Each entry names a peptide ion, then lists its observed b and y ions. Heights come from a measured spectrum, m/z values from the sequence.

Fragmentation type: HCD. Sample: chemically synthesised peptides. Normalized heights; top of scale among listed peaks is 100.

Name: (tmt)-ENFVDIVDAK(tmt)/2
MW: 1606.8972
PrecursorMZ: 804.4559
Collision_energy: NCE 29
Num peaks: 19
359.213 20 b1
376.276 15 y1
445.263 2 y6²⁺
447.313 100 y2
473.256 14 b2
562.340 20 y3
620.324 20 b3
661.408 17 y4
719.393 20 b4
774.492 40 y5
834.419 64 b5
889.519 25 y6
947.504 19 b6
988.588 15 y7
1046.572 15 b7
1135.656 7 y8
1161.599 66 b8
1232.636 9 b9
1249.699 14 y9

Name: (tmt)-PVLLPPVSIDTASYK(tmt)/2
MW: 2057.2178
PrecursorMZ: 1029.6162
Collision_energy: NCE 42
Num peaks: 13
327.223 4 b1
376.276 20 y1
426.291 100 b2
539.375 86 b3
626.371 12 y3
652.460 19 b4
697.408 6 y4
798.456 10 y5
913.483 5 y6
1026.567 1 y7
1113.599 3 y8
1309.720 2 y10
1406.773 4 y11

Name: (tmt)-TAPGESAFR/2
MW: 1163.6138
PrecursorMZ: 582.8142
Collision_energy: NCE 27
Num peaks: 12
175.119 90 y1
322.187 9 y2
331.218 58 b1
402.255 92 b2
480.257 100 y4
556.329 9 b4
685.372 79 b5
763.373 67 y7
772.404 13 b6
834.410 42 y8
843.441 42 b7
990.509 34 b8

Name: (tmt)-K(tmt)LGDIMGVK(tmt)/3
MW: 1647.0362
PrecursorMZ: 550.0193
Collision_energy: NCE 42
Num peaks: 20
294.218 6 b1²⁺
350.760 3 b2²⁺
376.276 21 y1
379.270 4 b3²⁺
436.784 100 b4²⁺
475.344 6 y2
493.326 9 b5²⁺
532.366 23 y3
558.846 7 b6²⁺
587.357 12 b7²⁺
636.891 3 b8²⁺
663.406 14 y4
776.490 11 y5
872.561 10 b4
891.517 2 y6
948.539 3 y7
985.645 2 b5
1061.623 3 y8
1116.685 2 b6
1173.707 2 b7